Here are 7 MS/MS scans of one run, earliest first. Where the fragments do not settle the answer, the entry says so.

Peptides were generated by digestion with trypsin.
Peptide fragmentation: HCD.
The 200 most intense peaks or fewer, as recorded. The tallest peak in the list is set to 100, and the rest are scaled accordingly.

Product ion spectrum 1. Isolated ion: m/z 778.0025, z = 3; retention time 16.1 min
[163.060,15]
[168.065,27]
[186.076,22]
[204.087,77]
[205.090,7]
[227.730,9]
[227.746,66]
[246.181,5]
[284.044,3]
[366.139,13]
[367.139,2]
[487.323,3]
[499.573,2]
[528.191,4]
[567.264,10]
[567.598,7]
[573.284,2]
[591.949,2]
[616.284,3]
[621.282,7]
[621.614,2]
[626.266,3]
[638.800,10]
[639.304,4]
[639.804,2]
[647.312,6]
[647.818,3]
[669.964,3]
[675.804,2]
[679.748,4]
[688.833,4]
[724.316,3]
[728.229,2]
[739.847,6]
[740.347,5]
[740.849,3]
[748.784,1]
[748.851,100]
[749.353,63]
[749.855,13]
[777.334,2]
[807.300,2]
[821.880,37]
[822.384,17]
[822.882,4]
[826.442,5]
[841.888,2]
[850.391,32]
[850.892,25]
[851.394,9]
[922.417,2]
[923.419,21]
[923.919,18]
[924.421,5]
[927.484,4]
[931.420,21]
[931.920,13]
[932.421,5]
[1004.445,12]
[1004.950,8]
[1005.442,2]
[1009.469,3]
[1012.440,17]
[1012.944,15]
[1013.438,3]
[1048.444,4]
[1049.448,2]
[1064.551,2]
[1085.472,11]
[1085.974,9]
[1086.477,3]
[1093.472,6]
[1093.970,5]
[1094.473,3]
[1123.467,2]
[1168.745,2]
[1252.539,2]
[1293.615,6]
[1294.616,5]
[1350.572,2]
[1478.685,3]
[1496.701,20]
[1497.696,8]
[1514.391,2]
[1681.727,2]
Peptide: DN(HexNAc2Hex3Fuc1)HTHSDIQVK (confidence 90%)
Precursor error: -0.2 ppm
Annotation: 748.85 Y1++, 204.09 HexNAc oxonium, 749.35 Y1++ M+1, 821.88 Y1+Fuc++, 850.39 Y2++, 168.07 HexNAc-2H2O oxonium, 850.89 Y2++ M+1, 186.08 HexNAc-H2O oxonium, 923.42 Y2+Fuc++, 931.42 Y3++, 1496.70 Y1, 923.92 Y2+Fuc++ M+1, 822.38 Y1+Fuc++ M+1, 1012.44 Y4++, 1012.94 Y4++ M+1, 931.92 Y3++ M+1, 366.14 HexHexNAc oxonium, 749.86 Y1++ M+2, 567.26 Y2+++, 851.39 Y2++ M+2, 1497.70 Y1 M+1, 567.60 Y2+++ M+1, 621.28 Y3+++, 205.09 HexNAc oxonium M+1, 1093.47 Y5++, 647.31 Y0++, 1293.62 Y0, 246.18 y2, 826.44 y7, 1294.62 Y0 M+1, 1093.97 Y5++ M+1, 932.42 Y3++ M+2, 924.42 Y2+Fuc++ M+2, 927.48 y8, 528.19 Hex2HexNAc oxonium, 822.88 Y1+Fuc++ M+2, 1048.44 b9, 487.32 y4, 1013.44 Y4++ M+2, 1094.47 Y5++ M+2, 647.82 Y0++ M+1, 807.30 b7, 1064.55 y9, 367.14 HexHexNAc oxonium M+1, 499.57 Y1+++, 1049.45 b9 M+1, 621.61 Y3+++ M+1

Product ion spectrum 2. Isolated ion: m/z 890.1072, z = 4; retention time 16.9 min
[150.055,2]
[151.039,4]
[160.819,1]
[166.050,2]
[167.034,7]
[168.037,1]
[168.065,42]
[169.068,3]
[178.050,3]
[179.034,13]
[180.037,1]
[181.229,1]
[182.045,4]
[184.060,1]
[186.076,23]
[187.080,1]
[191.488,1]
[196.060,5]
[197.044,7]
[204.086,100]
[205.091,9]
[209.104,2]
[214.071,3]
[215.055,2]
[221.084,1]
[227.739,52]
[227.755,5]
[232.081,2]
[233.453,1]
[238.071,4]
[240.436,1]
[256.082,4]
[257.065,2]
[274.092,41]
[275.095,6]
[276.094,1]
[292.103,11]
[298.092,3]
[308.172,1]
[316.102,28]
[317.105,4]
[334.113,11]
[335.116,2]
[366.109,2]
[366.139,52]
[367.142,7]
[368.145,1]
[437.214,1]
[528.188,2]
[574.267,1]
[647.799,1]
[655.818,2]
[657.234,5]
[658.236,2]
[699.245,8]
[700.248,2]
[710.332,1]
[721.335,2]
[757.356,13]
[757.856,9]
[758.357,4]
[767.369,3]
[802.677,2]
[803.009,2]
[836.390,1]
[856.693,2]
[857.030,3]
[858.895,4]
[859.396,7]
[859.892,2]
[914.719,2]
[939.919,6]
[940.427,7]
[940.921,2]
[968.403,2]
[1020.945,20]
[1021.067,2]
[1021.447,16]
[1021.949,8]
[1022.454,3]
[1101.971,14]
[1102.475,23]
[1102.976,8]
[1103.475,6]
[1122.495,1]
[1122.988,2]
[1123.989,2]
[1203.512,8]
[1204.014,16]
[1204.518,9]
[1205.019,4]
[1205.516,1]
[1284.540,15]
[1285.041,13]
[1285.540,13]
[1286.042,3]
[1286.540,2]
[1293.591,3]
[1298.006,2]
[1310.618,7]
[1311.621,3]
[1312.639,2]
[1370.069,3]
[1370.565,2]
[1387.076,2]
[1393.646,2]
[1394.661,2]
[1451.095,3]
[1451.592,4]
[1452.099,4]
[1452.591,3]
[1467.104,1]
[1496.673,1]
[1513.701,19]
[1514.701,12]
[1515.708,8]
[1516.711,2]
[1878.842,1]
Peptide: HAVEHFNN(HexNAc5Hex4NeuAc2)NTK with an M+1 precursor (confidence 90%)
Annotation: 204.09 HexNAc oxonium, 366.14 HexHexNAc oxonium, 168.07 HexNAc-2H2O oxonium, 274.09 NeuAc-H2O oxonium, 1102.48 Y5++ M+1, 186.08 HexNAc-H2O oxonium, 1020.95 Y4++, 1513.70 Y1, 1021.45 Y4++ M+1, 1101.97 Y5++, 757.36 Y1++, 1514.70 Y1 M+1, 292.10 NeuAc oxonium, 757.86 Y1++ M+1, 205.09 HexNAc oxonium M+1, 1102.98 Y5++ M+2, 1021.95 Y4++ M+2, 1515.71 Y1 M+2, 367.14 HexHexNAc oxonium M+1, 940.43 Y3++ M+1, 1310.62 Y0, 859.40 Y2++ M+1, 275.10 NeuAc-H2O oxonium M+1, 1103.48 Y5++ M+3, 939.92 Y3++, 657.23 HexHexNAcNeuAc oxonium, 858.90 Y2++, 758.36 Y1++ M+2, 169.07 HexNAc-2H2O oxonium M+1, 1311.62 Y0 M+1, 1022.45 Y4++ M+3, 859.89 Y2++ M+2, 658.24 HexHexNAcNeuAc oxonium M+1, 655.82 Y0++, 1516.71 Y1 M+3, 940.92 Y3++ M+2, 721.34 b6, 209.10 b2, 528.19 Hex2HexNAc oxonium, 574.27 b5, 308.17 b3, 187.08 HexNAc-H2O oxonium M+1, 437.21 b4, 1878.84 Y3, 368.15 HexHexNAc oxonium M+2

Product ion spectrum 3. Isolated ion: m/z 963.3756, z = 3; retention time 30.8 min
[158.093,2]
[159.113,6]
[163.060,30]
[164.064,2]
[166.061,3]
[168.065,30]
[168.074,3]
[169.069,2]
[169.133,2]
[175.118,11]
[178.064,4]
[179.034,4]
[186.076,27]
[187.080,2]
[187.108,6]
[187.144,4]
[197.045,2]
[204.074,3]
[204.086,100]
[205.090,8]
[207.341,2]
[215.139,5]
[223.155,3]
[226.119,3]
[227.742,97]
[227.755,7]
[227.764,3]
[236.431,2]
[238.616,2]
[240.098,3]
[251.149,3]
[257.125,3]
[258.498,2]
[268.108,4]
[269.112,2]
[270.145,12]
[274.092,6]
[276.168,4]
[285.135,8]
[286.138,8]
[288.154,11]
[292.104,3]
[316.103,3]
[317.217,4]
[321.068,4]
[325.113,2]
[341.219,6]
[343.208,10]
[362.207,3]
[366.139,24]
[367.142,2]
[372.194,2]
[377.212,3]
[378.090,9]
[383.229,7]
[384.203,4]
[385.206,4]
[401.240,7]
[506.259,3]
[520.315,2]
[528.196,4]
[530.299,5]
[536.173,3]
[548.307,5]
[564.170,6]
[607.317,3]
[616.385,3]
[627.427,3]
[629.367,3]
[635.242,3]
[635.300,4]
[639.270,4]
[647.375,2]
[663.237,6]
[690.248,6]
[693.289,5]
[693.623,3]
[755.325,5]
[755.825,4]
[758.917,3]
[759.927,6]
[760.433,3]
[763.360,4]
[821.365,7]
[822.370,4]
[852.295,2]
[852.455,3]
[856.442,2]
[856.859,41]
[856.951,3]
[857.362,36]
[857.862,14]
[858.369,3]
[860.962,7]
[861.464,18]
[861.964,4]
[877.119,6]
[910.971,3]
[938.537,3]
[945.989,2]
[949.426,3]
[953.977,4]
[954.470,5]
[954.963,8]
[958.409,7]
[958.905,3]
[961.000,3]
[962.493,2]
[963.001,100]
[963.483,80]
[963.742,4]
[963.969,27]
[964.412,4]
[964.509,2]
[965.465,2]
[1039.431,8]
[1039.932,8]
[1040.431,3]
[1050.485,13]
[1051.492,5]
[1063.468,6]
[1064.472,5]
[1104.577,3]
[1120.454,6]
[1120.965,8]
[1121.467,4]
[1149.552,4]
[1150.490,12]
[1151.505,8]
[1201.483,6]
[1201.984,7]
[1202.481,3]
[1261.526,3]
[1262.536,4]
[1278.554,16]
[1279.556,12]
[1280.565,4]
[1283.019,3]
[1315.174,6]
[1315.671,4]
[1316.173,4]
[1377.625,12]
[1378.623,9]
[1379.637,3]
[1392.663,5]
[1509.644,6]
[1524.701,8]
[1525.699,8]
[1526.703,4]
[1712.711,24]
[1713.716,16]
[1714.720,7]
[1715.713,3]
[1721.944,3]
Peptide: C(cam)C(cam)GWVSPSNWTR with an N-glycan of about 1378 Da, composition not settled (confidence 90%)
Annotation: 204.09 HexNAc oxonium, 856.86 Y1++, 857.36 Y1++ M+1, 168.07 HexNAc-2H2O oxonium, 186.08 HexNAc-H2O oxonium, 1712.71 Y1, 366.14 HexHexNAc oxonium, 1713.72 Y1 M+1, 857.86 Y1++ M+2, 175.12 y1, 378.09 b3, 1039.93 Y3++ M+1, 1120.97 Y4++ M+1, 205.09 HexNAc oxonium M+1, 1039.43 Y3++, 958.41 Y2++, 1714.72 Y1 M+2, 1201.98 Y5++ M+1, 1201.48 Y5++, 1509.64 Y0, 1120.45 Y4++, 564.17 b4, 663.24 b5, 693.29 Y3+++, 755.33 Y0++, 528.20 Hex2HexNAc oxonium, 639.27 Y2+++, 276.17 y2, 755.83 Y0++ M+1, 1121.47 Y4++ M+2, 321.07 b2, 1202.48 Y5++ M+2, 1040.43 Y3++ M+2, 1715.71 Y1 M+3, 858.37 Y1++ M+3, 958.91 Y2++ M+1, 693.62 Y3+++ M+1, 536.17 a4, 635.24 a5, 169.07 HexNAc-2H2O oxonium M+1, 367.14 HexHexNAc oxonium M+1, 187.08 HexNAc-H2O oxonium M+1

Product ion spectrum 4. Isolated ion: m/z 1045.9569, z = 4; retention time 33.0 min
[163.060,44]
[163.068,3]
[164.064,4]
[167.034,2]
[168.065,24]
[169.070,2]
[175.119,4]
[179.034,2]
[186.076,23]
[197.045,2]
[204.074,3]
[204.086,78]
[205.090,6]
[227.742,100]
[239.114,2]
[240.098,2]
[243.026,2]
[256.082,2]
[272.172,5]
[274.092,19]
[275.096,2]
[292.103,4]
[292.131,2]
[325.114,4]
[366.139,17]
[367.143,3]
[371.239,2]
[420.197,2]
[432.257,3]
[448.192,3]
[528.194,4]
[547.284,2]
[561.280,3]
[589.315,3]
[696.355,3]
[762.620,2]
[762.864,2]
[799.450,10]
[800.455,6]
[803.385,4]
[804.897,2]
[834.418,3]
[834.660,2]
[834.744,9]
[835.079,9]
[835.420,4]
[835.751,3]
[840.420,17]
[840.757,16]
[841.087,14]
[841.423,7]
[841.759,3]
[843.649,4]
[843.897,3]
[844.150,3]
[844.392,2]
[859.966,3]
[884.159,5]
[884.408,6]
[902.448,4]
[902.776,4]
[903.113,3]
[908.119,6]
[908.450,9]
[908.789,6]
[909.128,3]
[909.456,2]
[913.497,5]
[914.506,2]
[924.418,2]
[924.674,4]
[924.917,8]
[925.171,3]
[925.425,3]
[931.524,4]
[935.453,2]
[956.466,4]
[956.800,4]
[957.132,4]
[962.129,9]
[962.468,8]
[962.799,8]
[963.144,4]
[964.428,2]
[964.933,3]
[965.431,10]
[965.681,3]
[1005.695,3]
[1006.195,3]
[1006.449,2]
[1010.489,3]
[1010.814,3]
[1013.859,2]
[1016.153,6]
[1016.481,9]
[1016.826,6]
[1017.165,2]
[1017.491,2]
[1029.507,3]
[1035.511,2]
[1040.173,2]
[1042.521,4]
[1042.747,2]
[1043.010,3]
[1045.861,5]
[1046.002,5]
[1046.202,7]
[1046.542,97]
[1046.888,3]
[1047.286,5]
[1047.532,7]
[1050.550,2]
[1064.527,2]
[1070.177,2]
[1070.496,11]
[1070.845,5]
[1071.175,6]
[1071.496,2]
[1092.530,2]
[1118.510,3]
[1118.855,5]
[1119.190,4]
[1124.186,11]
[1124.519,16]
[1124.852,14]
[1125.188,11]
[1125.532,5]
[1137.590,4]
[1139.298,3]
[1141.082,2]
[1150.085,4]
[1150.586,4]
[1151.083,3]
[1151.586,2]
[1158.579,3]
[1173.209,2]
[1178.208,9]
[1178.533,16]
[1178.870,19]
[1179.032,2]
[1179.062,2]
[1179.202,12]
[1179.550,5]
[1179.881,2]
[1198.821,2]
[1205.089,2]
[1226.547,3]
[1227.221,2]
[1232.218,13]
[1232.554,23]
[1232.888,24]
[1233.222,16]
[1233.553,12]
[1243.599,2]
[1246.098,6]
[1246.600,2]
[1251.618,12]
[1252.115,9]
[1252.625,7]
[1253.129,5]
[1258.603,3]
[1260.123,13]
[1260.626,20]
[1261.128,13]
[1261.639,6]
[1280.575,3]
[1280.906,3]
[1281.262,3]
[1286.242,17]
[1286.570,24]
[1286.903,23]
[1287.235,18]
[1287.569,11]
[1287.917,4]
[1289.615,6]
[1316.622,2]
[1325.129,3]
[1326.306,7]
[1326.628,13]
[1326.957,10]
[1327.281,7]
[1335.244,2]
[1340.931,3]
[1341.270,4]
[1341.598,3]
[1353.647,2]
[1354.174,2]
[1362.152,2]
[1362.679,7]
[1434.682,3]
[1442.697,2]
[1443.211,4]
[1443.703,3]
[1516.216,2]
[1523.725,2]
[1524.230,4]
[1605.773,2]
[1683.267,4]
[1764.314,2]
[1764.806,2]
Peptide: QQAHLTC(cam)LNLSHNPISMVPR carrying about 1865 Da of N-glycan of unsettled composition (confidence 90%)
Annotation: 204.09 HexNAc oxonium, 168.07 HexNAc-2H2O oxonium, 186.08 HexNAc-H2O oxonium, 1260.63 Y1++ M+1, 840.42 Y1+++, 366.14 HexHexNAc oxonium, 840.76 Y1+++ M+1, 841.09 Y1+++ M+2, 1261.13 Y1++ M+2, 1260.12 Y1++, 799.45 y7, 1016.48 Y4+++ M+1, 908.45 Y2+++ M+1, 962.13 Y3+++, 962.47 Y3+++ M+1, 962.80 Y3+++ M+2, 841.42 Y1+++ M+3, 205.09 HexNAc oxonium M+1, 1261.64 Y1++ M+3, 1016.15 Y4+++, 908.79 Y2+++ M+2, 800.46 y7 M+1, 908.12 Y2+++, 272.17 y2, 913.50 y8, 1137.59 y10, 528.19 Hex2HexNAc oxonium, 175.12 y1, 589.32 y5, 448.19 b4-NH3, 1158.58 Y0++, 561.28 b5-NH3, 367.14 HexHexNAc oxonium M+1, 909.13 Y2+++ M+3, 1070.18 Y5+++, 420.20 b7++, 240.10 b2-NH3, 1050.55 y9, 239.11 b2-H2O, 169.07 HexNAc-2H2O oxonium M+1, 914.51 y8 M+1

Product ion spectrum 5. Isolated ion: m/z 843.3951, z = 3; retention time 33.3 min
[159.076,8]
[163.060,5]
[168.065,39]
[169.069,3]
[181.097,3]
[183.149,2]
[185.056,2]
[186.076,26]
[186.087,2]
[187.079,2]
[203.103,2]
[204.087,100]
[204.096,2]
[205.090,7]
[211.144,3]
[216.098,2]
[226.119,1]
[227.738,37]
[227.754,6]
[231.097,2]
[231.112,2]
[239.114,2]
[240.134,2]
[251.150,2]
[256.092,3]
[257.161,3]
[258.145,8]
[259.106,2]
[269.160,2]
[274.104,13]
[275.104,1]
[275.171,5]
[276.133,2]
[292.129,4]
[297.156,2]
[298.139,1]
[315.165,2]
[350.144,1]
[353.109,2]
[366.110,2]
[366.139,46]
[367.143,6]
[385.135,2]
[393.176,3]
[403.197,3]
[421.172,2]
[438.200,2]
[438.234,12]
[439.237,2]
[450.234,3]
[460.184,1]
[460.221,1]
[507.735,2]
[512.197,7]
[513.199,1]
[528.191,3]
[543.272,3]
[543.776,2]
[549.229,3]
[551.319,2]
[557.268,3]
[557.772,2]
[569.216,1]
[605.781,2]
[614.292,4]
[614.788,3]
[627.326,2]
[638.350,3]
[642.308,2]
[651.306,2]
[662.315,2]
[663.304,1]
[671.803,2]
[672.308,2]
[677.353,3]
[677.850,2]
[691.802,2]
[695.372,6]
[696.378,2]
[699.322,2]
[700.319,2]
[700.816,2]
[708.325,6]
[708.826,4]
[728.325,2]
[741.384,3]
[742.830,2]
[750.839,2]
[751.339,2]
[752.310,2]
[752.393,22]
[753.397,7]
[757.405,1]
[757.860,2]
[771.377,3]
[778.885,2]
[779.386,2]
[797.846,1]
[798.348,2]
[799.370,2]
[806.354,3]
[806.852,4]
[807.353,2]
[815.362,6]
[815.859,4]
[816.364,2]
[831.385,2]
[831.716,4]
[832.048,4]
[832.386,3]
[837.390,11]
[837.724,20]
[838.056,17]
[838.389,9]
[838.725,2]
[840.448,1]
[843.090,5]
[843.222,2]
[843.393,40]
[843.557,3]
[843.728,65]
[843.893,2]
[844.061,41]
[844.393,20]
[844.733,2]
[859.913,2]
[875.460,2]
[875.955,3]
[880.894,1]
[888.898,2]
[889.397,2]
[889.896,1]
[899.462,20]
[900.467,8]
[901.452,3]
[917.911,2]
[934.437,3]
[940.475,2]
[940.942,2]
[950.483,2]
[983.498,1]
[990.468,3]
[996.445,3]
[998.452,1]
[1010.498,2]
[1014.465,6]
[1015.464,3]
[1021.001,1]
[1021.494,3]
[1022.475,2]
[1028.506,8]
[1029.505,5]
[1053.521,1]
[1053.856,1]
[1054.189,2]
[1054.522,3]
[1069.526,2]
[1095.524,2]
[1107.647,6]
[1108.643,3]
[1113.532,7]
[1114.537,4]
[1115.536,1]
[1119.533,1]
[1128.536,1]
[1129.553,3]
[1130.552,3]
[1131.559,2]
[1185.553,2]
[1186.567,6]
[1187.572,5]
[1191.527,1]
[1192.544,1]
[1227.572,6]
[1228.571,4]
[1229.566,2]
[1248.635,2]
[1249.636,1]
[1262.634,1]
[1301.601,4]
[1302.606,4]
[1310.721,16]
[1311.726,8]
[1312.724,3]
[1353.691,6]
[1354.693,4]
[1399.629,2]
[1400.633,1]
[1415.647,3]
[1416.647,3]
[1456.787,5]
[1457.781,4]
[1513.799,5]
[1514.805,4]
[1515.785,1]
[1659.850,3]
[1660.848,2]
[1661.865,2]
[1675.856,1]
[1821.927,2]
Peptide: no peptide assigned

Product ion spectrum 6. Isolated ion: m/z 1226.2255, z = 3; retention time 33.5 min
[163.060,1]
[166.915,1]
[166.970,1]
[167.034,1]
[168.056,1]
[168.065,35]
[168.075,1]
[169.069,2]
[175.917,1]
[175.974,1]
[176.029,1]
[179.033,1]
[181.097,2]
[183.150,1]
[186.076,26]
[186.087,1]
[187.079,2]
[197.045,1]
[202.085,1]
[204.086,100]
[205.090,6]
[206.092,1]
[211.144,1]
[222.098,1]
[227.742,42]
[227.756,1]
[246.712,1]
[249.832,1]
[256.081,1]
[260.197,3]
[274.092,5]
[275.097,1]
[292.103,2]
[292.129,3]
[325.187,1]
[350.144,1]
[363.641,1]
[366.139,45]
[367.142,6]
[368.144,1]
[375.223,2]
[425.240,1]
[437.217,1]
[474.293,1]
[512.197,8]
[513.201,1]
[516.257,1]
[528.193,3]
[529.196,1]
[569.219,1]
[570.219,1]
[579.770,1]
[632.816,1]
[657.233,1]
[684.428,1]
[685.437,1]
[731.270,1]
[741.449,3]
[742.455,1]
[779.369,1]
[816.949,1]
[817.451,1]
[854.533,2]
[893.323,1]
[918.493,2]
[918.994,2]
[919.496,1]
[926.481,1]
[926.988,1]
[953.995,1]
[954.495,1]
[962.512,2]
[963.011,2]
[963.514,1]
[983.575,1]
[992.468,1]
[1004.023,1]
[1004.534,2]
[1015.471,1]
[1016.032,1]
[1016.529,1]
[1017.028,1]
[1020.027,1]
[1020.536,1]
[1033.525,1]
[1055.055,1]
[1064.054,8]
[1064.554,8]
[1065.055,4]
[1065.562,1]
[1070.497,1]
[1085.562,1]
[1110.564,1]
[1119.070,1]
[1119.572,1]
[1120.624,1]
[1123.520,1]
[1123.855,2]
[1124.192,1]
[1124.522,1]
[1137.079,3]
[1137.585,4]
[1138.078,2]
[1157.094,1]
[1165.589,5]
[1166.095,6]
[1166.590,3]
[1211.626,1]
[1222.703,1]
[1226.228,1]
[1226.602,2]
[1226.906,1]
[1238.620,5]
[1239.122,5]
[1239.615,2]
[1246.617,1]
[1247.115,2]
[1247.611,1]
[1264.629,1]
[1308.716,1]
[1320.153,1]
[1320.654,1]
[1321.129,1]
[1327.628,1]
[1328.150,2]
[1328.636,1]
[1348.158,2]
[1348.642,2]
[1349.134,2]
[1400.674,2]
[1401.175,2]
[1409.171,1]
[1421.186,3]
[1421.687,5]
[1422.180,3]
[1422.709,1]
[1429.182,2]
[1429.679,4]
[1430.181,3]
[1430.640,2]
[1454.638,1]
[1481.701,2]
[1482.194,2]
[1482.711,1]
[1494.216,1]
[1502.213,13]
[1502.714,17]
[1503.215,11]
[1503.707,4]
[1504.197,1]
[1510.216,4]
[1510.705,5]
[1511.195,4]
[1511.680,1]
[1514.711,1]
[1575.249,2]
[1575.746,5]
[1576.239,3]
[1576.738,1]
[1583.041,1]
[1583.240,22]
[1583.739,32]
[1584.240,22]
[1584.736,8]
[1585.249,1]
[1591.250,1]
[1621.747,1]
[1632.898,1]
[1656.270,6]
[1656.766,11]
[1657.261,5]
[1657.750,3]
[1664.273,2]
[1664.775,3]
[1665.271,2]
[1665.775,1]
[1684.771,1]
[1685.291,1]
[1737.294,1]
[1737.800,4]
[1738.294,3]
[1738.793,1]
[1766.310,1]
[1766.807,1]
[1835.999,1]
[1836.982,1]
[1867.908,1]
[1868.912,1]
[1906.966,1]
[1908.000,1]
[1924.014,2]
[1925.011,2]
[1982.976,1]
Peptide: YQPINSTHELGPLVDLK carrying about 1753 Da of N-glycan of unsettled composition (confidence 90%)
Annotation: 204.09 HexNAc oxonium, 366.14 HexHexNAc oxonium, 168.07 HexNAc-2H2O oxonium, 186.08 HexNAc-H2O oxonium, 1064.05 Y1++, 512.20 HexHexNAcFuc oxonium, 1064.55 Y1++ M+1, 205.09 HexNAc oxonium M+1, 367.14 HexHexNAc oxonium M+1, 1166.10 Y2++ M+1, 1165.59 Y2++, 1238.62 Y2+Fuc++, 1239.12 Y2+Fuc++ M+1, 1137.59 Y1+Fuc++ M+1, 1065.06 Y1++ M+2, 1137.08 Y1+Fuc++, 260.20 y2, 528.19 Hex2HexNAc oxonium, 741.45 y7, 292.13 b2, 1166.59 Y2++ M+2, 1239.62 Y2+Fuc++ M+2, 854.53 y8, 962.51 Y0++, 169.07 HexNAc-2H2O oxonium M+1, 1924.01 Y0, 963.01 Y0++ M+1, 187.08 HexNAc-H2O oxonium M+1, 1247.12 Y3++ M+1, 1138.08 Y1+Fuc++ M+2, 375.22 y3, 1925.01 Y0 M+1, 513.20 HexHexNAcFuc oxonium M+1, 1246.62 Y3++, 983.58 y9, 684.43 y6, 1226.23 precursor+++, 963.51 Y0++ M+2, 742.46 y7 M+1, 1070.50 b9, 183.15 internal PI-CO, 1247.61 Y3++ M+2, 1065.56 Y1++ M+3, 206.09 HexNAc oxonium M+2, 368.14 HexHexNAc oxonium M+2, 211.14 internal PI, 425.24 internal PLVD, 685.44 y6 M+1, 325.19 internal PIN, 529.20 Hex2HexNAc oxonium M+1, 437.22 internal HELG

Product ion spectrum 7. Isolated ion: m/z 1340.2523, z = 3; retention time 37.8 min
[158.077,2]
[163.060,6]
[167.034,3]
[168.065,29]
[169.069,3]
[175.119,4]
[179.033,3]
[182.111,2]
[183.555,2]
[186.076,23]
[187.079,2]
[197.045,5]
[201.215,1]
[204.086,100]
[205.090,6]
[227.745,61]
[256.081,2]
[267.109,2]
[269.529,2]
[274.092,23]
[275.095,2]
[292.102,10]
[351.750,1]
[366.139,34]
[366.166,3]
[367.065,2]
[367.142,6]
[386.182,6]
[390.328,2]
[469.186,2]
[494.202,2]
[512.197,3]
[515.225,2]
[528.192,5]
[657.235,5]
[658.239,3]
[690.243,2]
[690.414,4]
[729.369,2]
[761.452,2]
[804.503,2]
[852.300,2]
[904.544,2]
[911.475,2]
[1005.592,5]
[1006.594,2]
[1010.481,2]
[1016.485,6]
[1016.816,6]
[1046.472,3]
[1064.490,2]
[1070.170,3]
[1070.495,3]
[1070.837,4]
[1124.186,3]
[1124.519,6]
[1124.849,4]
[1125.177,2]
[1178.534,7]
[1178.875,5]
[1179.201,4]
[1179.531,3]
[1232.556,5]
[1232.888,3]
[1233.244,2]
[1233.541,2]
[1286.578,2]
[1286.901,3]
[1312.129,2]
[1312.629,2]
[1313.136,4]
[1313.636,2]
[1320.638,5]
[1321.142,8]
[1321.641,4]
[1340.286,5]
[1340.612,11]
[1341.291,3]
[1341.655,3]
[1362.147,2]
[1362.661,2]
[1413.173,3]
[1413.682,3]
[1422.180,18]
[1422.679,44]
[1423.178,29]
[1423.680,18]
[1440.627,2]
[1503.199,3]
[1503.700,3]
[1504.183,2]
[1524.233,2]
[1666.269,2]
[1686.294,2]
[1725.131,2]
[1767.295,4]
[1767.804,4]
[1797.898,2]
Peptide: TFHETLNC(cam)C(cam)GSNTLTTLTTTVLR with an N-glycan of about 1378 Da, composition not settled (confidence 90%)
Annotation: 204.09 HexNAc oxonium, 1422.68 Y1++ M+1, 366.14 HexHexNAc oxonium, 168.07 HexNAc-2H2O oxonium, 1423.18 Y1++ M+2, 186.08 HexNAc-H2O oxonium, 1422.18 Y1++, 1423.68 Y1++ M+3, 1321.14 Y0++ M+1, 1124.52 Y4+++ M+1, 386.18 b3, 205.09 HexNAc oxonium M+1, 367.14 HexHexNAc oxonium M+1, 1005.59 y9, 1320.64 Y0++, 528.19 Hex2HexNAc oxonium, 1321.64 Y0++ M+2, 175.12 y1, 1070.84 Y3+++ M+2, 1124.85 Y4+++ M+2, 690.41 y6, 169.07 HexNAc-2H2O oxonium M+1, 1124.19 Y4+++, 1070.50 Y3+++ M+1, 1070.17 Y3+++, 1006.59 y9 M+1, 187.08 HexNAc-H2O oxonium M+1, 904.54 y8, 515.23 b4, 267.11 internal HE, 1125.18 Y4+++ M+3